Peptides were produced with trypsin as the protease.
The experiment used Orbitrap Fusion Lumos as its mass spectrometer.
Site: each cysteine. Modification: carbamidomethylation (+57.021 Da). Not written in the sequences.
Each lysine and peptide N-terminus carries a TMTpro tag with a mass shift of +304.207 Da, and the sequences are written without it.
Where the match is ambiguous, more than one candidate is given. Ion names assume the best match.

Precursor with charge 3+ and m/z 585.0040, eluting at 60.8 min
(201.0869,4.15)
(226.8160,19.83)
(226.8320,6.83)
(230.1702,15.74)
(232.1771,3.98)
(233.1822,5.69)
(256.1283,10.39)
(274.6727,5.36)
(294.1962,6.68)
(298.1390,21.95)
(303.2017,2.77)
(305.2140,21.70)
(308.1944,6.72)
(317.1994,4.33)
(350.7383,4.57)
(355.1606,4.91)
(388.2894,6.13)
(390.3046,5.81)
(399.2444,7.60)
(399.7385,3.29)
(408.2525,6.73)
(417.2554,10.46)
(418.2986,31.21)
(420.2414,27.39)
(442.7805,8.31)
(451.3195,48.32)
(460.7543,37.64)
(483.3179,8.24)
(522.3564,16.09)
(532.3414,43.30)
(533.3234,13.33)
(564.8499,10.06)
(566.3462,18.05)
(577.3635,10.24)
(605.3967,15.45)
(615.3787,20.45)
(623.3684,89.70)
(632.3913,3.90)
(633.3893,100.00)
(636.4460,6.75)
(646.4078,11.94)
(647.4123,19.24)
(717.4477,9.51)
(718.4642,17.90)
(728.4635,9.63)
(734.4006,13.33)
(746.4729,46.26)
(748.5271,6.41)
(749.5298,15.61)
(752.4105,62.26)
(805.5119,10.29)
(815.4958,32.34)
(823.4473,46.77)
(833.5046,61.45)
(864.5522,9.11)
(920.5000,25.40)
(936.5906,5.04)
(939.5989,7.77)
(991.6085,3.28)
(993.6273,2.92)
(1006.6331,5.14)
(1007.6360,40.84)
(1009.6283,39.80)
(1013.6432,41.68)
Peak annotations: y1 451.3195, y2 566.3462, y3 623.3684, y4 752.4105, y5 823.4473, y6 920.5000, y6^2+ 460.7543, b1 418.2986, b2 532.3414, b3 633.3893, b4 746.4729, b5 833.5046, y2-18^2+ 274.6727, y4-18 734.4006, b3-18 615.3787, b4-18 728.4635, b5-18 815.4958, a1 390.3046, a3 605.3967, a5 805.5119, internal AE 201.0869, internal SPA 256.1283, internal PAE 298.1390, internal PAEG 355.1606, cleaved tag 305.2140
Proposed peptide: LNTLSPAEGS(fo)K [90%]
PTMs: formylation on S10
Molecular formula: C64[13C]14H131N15[15N]4O25
Calculated monoisotopic mass: 1751.9915 Da
Precursor mass error: -0.7 ppm
Share of listed intensity explained: 64%
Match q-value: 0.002
Observed mass: 1751.990 Da
Order not fixed by the main ion series: none